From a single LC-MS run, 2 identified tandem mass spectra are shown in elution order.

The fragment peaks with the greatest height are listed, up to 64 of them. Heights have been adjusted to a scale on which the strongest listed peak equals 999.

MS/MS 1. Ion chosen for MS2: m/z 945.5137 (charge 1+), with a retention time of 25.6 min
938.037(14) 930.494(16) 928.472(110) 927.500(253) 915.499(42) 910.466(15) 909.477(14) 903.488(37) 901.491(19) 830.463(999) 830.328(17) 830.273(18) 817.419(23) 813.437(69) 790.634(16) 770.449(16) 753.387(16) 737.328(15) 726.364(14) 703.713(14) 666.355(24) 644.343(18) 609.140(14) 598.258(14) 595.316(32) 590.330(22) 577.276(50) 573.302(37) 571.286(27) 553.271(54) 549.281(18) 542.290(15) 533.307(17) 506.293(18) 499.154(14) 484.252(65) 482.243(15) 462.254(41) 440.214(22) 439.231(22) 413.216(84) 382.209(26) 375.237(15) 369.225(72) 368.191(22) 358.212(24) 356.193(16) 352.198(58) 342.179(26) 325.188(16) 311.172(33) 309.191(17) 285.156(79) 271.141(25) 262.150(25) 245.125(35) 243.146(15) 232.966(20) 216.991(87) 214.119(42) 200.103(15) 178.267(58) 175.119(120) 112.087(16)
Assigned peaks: 175.12 y1 | 262.15 y2 | 375.24 y3 | 590.33 y6 | 214.12 b3 | 285.16 b4 | 356.19 b5 | 484.25 b7 | 571.29 b8 | 573.30 y6-NH3 | 644.34 y7-NH3 | 553.27 b8-H2O | 666.36 b9-H2O | 753.39 b10-H2O | 927.50 parent-H2O | 200.10 int(AAG) | 271.14 int(AAAG) | 112.09 immonium R-NH3
Call: AAAAAAGSLSR
P(correct): 0.90
Other candidates: none in contention
Precursor error: +2.6 ppm; Residues whose order the peaks leave open: A6-G7

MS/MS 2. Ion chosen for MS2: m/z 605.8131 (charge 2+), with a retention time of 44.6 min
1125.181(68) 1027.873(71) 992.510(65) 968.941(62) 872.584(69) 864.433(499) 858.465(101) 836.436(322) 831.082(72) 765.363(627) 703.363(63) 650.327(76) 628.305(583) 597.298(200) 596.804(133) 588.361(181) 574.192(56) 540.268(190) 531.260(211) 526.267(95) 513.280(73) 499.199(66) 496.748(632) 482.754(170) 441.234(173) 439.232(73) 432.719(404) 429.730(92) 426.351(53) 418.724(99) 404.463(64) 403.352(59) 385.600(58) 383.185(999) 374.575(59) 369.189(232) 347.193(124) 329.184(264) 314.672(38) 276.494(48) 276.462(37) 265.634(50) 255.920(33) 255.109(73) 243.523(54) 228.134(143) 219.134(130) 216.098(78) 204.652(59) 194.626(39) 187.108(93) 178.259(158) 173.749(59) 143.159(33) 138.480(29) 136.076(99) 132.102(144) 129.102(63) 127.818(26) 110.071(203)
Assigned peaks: 132.10 y1 | 219.13 y2 | 347.19 y3 | 513.28 b5 | 628.31 b6 | 765.36 b7 | 383.19 b7++ | 864.43 b8 | 432.72 b8++ | 496.75 b9++ | 540.27 b10++ | 329.18 y3-H2O | 255.11 b2-NH3 | 531.26 b10-H2O++ | 836.44 a8 | 596.80 parent-H2O++ | 597.30 parent-NH3++ | 216.10 int(QS) | 228.13 int(VQ) | 110.07 immonium H
Call: DRIGADHVQSL
P(correct): 0.95
Other candidates: none in contention
Precursor error: +1.2 ppm; Residues whose order the peaks leave open: D1-A5

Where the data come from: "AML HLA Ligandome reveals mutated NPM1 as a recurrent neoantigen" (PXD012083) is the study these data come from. In terms of species, the sample is from Homo sapiens. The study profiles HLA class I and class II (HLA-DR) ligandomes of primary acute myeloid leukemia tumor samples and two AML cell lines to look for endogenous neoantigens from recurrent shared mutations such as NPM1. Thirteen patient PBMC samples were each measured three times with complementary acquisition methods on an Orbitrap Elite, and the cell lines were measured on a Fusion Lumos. Recorded for this sample: clinical group: acute myeloid leukemia; extract: HLA-bound peptides (immunoprecipitation). The peptides went into the measurement without being digested by a protease. MS2 fragmentation method: HCD.